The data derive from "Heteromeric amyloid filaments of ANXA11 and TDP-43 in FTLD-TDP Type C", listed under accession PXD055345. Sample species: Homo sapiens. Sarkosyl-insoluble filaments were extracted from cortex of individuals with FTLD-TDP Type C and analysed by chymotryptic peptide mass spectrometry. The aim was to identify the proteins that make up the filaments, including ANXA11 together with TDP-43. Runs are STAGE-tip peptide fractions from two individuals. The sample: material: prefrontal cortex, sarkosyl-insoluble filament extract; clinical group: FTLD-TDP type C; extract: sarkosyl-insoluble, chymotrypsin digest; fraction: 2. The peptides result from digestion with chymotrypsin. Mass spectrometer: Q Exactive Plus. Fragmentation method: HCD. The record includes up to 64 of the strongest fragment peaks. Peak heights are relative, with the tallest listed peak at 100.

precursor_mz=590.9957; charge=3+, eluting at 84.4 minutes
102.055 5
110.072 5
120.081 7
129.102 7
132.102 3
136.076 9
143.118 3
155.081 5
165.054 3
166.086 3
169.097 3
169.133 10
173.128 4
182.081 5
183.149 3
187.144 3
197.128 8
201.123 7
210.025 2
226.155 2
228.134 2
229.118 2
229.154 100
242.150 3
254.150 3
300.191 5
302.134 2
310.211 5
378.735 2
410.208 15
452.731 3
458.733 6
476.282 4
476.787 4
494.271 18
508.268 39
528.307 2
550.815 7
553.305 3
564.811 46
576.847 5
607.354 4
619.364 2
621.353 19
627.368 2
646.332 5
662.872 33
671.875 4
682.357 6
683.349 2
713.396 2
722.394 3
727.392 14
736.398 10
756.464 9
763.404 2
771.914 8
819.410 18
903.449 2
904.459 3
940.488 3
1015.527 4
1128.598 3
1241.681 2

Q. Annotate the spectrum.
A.
  132.102 y1
  229.154 y2
  300.191 y3
  553.305 b5
  682.357 b6
  819.410 b7
  410.208 b7^2
  458.733 b8^2
  1015.527 b9
  508.268 b9^2
  564.811 b10^2
  621.353 b11^2
  671.875 b12^2
  736.398 b13^2
  771.914 b14^2
  120.081 b2-17^2
  662.872 b12-18^2
  727.392 b13-18^2
  763.404 b14-17^2
  169.097 internal AP
  169.133 internal PV-28
  197.128 internal PV
  302.134 internal TEA
  310.211 internal PVL
  102.055 Imm-E
  110.072 Imm-H

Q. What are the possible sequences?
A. RVAPEEHPVLLTEAPL
Estimated probability: 0.99

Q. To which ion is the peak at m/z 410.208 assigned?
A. That peak, m/z 410.208, is b7^2: the first 7 residues (RVAPEEH), charge 2+.

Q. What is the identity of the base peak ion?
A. At m/z 229.154: y2, corresponding to the last 2 residues (PL), charge 1+.

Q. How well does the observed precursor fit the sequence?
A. The theoretical m/z is 590.9965, which gives an error of -1.3 ppm.